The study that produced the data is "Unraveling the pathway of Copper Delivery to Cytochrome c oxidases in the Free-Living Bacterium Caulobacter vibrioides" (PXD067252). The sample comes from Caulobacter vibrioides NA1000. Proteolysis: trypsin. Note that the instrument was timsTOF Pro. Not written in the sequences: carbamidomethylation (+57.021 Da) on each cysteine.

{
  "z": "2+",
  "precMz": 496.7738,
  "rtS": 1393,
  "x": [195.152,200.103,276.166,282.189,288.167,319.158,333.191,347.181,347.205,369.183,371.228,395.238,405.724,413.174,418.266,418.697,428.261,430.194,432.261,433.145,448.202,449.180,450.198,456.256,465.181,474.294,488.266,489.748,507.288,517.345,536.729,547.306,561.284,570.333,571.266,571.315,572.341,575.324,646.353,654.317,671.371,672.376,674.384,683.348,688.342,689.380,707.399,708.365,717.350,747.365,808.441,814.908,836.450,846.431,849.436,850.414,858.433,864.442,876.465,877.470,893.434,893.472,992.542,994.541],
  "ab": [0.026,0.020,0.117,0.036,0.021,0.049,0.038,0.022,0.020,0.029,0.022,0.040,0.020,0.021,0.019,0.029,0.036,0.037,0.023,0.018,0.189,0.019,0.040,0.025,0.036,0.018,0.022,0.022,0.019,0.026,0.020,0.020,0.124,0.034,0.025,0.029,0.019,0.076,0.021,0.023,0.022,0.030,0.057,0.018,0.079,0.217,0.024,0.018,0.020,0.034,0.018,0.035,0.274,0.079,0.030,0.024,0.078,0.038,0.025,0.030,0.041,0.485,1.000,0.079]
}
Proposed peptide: VGFKIEGDK (confident, 99%)
Modifications: none | Elemental formula: C45H73N11O14 | Intensity explained: 66% | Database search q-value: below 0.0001 | From protein: Large ribosomal subunit protein uL24 (rplX, B8H4E5) | Precursor neutral mass: 991.533 Da | Order not fixed by the main ion series: G7-D8
Fragment ions: 276.166 is a3 | 319.158 is y3 | 333.191 is int(GFK) | 371.228 is int(KIE) | 430.194 is y4-H2O | 432.261 is b4 | 448.202 is y4 | 488.266 is p-NH3^2+ | 561.284 is y5 | 671.371 is y6-H2O | 674.384 is b6 | 689.380 is y6 | 836.450 is y7 | 846.431 is b8 | 893.472 is y8 | 992.542 is p